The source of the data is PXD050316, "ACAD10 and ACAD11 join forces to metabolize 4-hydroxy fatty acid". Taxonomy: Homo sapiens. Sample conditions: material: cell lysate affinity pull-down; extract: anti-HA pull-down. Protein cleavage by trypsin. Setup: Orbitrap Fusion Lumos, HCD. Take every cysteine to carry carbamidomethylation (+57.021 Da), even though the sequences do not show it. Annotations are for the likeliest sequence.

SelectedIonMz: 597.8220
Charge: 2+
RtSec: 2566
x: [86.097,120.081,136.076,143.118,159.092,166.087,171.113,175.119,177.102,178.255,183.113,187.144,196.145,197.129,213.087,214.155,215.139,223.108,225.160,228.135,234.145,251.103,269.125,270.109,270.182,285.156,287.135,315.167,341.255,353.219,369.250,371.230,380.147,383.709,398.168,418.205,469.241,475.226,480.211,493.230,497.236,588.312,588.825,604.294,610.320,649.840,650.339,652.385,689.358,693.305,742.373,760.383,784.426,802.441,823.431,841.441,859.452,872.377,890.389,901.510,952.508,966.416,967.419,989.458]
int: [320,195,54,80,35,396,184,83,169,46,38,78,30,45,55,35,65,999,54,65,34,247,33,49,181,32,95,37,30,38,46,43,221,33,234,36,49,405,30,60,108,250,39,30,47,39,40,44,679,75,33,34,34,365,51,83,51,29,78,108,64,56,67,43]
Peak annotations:
  166.087 y1
  223.108 y2
  171.113 b2
  270.182 b3
  369.250 b4
  859.452 b10
  784.426 b9-H2O
  841.441 b10-H2O
  143.118 a2
  341.255 a4
  228.135 GIG internal
  315.167 SGIG internal
  371.230 AVVT internal
  86.097 Imm-L/I
  120.081 Imm-F
Call: VAVVTGSTSGIGF 99%
Mass error: +0.2 ppm
Matched intensity: 37%
Protein's organism: Homo sapiens
Neutral mass: 1193.629 Da
Stretches of unproven order: V1-A2, T5-G10